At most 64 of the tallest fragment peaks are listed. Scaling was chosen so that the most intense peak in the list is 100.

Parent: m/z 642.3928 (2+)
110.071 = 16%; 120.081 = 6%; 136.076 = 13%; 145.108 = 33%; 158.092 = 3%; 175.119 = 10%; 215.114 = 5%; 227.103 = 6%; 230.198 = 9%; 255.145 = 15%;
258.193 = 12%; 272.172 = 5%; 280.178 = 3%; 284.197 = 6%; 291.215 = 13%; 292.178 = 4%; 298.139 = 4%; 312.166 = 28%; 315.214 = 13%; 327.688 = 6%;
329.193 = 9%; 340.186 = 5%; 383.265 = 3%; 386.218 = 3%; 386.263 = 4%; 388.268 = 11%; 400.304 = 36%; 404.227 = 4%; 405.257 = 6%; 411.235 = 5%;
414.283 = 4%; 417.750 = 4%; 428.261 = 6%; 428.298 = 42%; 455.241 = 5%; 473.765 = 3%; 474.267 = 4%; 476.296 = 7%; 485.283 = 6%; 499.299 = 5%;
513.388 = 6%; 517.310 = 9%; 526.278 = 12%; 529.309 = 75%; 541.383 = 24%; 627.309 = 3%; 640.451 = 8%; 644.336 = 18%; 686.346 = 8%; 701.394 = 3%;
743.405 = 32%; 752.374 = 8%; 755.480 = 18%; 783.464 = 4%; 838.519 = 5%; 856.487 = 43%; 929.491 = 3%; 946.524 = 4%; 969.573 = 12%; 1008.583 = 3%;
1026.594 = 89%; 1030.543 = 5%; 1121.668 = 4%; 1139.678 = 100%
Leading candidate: (itraq4)-LGLLVDTVGPR 99%
Modifications: an iTRAQ 4-plex tag on the N-terminus | Calculated mass: 1282.7731 Da | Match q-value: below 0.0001 | Source protein: Carboxypeptidase Q (Cpq, Q9WVJ3) | Position in protein: 65-75 | Organism: Mus musculus | Measured neutral mass: 1282.771 Da | Order not fixed by the main ion series: none
Interpreted peaks:
y1 175.119
y2 272.172
y3 329.193
y4 428.261
y5 529.309
y6 644.336
y7 743.405
y8 856.487
y9 969.573
y10 1026.594
b1 258.193
b2 315.214
b3 428.298
b4 541.383
b5 640.451
b6 755.480
y1-NH3 158.092
y2-NH3 255.145
y3-NH3 312.166
y4-NH3 411.235
y6-NH3 627.309
y10-H2O 1008.583
b7-H2O 838.519
a1 230.198
a3 400.304
a4 513.388
int GLL 284.197
int GLLV 383.265
tag ion 145.108

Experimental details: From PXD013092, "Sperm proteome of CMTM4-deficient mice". The origin of the sample is Mus musculus. Conditions of this sample: material: sperm; itraq mix: Cmtm4 knockout and wild type. The enzyme used for digestion was trypsin. Spectra were acquired on Q Exactive.